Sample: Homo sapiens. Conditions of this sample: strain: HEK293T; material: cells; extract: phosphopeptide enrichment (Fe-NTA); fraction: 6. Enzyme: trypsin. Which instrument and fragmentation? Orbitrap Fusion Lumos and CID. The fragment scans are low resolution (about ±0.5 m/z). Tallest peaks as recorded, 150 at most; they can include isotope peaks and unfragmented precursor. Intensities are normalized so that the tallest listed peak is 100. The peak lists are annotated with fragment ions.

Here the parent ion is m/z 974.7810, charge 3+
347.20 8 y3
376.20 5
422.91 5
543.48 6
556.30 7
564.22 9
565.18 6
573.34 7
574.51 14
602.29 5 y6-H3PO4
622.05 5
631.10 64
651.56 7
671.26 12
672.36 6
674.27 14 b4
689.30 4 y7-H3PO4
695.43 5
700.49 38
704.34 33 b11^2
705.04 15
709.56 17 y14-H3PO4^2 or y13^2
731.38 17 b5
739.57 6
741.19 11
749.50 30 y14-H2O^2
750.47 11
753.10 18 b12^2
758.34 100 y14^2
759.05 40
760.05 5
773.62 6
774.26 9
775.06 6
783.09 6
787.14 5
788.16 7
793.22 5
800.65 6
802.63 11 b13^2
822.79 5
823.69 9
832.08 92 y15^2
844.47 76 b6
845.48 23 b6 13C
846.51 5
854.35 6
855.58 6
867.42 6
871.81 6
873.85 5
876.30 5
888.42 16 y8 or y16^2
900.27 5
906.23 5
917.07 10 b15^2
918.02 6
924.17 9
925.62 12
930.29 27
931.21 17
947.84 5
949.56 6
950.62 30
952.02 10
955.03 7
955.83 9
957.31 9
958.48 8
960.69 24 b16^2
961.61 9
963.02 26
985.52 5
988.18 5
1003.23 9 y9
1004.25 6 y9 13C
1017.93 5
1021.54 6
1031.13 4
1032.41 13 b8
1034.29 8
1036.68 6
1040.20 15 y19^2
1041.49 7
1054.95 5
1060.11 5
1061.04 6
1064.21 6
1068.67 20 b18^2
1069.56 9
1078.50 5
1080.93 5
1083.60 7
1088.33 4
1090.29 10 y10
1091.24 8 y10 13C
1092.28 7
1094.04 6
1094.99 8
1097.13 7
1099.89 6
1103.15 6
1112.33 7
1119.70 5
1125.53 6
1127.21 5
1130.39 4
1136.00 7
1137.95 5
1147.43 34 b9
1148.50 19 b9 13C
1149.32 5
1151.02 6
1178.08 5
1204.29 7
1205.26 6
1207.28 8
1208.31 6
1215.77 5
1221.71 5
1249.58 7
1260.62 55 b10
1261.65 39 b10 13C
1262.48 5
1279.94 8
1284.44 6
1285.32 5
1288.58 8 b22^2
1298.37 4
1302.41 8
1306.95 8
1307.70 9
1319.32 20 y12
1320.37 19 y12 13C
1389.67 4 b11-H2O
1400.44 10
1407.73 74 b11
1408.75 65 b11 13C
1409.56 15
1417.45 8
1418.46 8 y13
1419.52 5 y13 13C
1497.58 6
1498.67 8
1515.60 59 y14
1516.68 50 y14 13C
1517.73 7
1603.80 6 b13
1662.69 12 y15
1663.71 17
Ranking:
#1 (tmt)-AELMGISTDIFPVDNSDTSS(ph)SVDGR (about even, 40%)
#2 (tmt)-AELMGISTDIFPVDNSDTSSS(ph)VDGR (less likely, 30%)
#3 (tmt)-AELMGISTDIFPVDNSDTS(ph)SSVDGR (less likely, 25%)
These differ only in where the modification sits.
Protein: PHD finger protein 14 (PHF14, O94880)
Residues: 583-607
Protein's organism: Homo sapiens